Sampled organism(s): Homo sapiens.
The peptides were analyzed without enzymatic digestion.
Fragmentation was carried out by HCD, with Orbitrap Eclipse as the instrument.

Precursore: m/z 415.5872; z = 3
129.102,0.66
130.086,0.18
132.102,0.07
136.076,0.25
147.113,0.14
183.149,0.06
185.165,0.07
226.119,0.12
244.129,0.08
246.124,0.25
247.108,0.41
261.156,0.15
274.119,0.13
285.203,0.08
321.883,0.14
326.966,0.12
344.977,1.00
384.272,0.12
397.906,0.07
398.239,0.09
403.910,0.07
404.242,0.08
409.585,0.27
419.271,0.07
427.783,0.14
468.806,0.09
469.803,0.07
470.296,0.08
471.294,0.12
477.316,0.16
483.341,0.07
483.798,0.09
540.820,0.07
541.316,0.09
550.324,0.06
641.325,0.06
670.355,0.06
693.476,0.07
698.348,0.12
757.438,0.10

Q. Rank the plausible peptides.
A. QYVVRKPLNK (prob. 99%)

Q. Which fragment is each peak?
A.
129.102 → y1-18
130.086 → y1-17
136.076 → imm. Y
147.113 → y1
244.129 → y2-17
261.156 → y2
274.119 → b2-18
384.272 → internal VRK
409.585 → precursor-18^3+
419.271 → y7-17^2+
427.783 → y7^2+
468.806 → y8-17^2+
471.294 → y4
477.316 → y8^2+
483.341 → internal VVRK
483.798 → b8-18^2+
540.820 → b9-18^2+
541.316 → b9-17^2+
757.438 → b6-17

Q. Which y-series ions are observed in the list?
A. y1, y2, y4, y7 and y8.